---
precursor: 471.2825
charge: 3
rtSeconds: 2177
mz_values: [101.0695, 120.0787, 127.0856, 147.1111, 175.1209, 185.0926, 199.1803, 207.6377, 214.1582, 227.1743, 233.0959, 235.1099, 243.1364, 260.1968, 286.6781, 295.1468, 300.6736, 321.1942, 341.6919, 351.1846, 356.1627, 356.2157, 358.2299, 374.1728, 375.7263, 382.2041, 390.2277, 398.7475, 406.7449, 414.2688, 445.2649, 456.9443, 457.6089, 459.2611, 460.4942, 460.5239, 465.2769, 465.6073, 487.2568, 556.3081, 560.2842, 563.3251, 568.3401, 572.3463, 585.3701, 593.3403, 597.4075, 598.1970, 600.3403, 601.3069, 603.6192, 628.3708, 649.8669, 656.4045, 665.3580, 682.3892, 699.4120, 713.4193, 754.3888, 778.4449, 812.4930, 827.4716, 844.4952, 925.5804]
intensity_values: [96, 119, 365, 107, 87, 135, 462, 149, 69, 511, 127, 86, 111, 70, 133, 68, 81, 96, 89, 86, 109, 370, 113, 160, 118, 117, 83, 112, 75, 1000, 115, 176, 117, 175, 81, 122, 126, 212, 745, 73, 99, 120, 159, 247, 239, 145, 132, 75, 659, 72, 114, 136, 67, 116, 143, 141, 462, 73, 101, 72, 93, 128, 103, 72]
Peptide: LLEMILNK(+43.01)PGLK (high, 90%)
Modifications: carbamylation on K8
Chemical formula: C64H114N16O17S
Mass error: -0.8 ppm
Explained intensity: 61%
Backbone bonds with an ion: 10 of 11
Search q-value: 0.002
From protein: Aldo-keto reductase family 1 member C2 (AKR1C2, P52895)
Protein positions: 172-183
Order not fixed by the main ion series: P9-G10
Peak identities: y4 414.2688 | b4 487.2568 | b5 600.3403 | b2 227.1743 | y6 699.4120 | a2 199.1803 | b3 356.2157 | a5 572.3463 | y5 585.3701 | precursor-NH3+++ 465.6073 | a4 459.2611 | internal-LEM 374.1728 | y5-NH3 568.3401 | y4++ 207.6377 | y10++ 593.3403 | y6-NH3 682.3892 | b7 827.4716 | precursor-H2O+++ 465.2769 | internal-LEM-H2O 356.1627 | y1 147.1111 | y7 812.4930 | y6-NH3++ 341.6919 | b6 713.4193 | y8 925.5804 | y2 260.1968 | y11++ 649.8669

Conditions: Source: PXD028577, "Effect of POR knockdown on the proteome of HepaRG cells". Organism of origin: Homo sapiens. Sample conditions: strain: HepaRG; material: differentiated HepaRG cells; genotype: vector control. Proteolysis: trypsin. Acquisition instrument: 6550 iFunnel Q-TOF LC/MS.